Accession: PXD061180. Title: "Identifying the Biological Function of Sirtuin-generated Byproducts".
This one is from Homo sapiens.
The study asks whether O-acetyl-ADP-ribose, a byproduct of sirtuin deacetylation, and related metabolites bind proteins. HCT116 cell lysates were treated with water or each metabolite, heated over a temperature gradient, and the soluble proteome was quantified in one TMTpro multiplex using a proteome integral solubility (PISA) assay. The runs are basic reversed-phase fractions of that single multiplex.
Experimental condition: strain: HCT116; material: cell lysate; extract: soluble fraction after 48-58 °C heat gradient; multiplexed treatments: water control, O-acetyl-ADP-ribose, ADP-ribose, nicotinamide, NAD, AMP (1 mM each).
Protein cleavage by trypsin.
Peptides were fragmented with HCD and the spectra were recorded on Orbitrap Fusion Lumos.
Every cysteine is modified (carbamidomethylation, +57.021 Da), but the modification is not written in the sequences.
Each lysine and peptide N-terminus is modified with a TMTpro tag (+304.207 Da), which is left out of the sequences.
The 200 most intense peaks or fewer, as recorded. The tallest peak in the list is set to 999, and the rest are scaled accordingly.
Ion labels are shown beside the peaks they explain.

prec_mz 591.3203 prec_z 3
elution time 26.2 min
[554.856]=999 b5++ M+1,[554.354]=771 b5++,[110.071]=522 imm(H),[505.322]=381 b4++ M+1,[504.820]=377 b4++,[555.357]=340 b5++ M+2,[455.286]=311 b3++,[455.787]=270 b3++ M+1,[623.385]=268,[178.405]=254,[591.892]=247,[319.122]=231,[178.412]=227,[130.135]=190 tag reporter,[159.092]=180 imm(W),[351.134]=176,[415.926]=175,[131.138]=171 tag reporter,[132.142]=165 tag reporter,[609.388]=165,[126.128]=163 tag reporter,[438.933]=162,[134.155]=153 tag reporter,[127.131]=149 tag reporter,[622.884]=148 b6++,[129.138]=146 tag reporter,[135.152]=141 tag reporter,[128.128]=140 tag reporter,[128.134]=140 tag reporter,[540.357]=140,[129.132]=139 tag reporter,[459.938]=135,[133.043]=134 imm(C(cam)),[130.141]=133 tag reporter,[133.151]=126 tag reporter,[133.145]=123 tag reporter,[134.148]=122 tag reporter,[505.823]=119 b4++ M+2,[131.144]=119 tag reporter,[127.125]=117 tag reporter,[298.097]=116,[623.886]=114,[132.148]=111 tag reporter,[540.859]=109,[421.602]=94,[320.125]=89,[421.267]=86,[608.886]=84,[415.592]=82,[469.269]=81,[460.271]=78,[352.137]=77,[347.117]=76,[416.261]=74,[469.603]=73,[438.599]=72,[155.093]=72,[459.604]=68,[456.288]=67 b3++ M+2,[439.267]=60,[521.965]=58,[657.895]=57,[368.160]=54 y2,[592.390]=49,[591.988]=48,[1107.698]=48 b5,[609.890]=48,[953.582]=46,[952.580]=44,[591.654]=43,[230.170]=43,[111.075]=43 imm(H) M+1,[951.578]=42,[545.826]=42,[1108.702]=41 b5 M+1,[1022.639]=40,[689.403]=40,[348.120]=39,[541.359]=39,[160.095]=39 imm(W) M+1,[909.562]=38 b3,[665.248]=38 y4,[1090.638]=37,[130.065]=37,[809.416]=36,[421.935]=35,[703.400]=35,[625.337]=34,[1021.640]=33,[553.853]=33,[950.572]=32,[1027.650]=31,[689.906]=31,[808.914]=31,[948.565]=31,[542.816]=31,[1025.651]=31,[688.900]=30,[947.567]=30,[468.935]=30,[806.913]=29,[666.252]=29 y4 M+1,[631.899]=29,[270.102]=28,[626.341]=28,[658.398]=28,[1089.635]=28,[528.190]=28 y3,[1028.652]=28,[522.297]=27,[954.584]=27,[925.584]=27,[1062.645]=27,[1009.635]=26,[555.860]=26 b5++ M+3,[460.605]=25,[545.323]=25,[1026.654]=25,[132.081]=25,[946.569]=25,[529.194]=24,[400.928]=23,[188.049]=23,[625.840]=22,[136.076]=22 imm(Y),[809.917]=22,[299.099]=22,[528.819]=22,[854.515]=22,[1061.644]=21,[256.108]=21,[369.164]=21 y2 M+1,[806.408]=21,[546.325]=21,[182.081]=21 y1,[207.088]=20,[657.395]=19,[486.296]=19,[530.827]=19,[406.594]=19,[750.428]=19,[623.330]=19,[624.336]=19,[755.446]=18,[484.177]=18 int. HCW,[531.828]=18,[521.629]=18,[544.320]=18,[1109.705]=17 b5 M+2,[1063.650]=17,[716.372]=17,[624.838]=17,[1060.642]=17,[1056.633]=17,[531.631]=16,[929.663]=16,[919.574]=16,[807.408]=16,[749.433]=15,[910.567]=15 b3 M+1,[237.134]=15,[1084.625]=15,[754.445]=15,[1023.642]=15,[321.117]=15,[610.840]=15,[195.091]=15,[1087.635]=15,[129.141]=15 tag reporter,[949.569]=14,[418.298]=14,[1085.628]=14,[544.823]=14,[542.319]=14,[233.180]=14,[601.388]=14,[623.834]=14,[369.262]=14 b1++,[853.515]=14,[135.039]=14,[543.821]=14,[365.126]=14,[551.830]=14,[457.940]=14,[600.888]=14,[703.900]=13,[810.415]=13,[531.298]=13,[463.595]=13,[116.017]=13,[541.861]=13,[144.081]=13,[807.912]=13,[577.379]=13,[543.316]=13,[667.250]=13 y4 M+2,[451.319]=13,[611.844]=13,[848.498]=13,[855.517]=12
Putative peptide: KGDVVHCWY - almost certain, 98%
Modifications: only the fixed ones | Molecular formula: C69[13C]14H124N16[15N]4O20S | Error: +1.0 ppm | Bond coverage: 7 of 8 | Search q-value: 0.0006 | Source protein: Peptidyl-prolyl cis-trans isomerase FKBP3 (FKBP3, Q00688) | Protein positions: 127-135 | Organism: Homo sapiens | Neutral mass: 1770.939 Da | Order taken from the database: G2-D3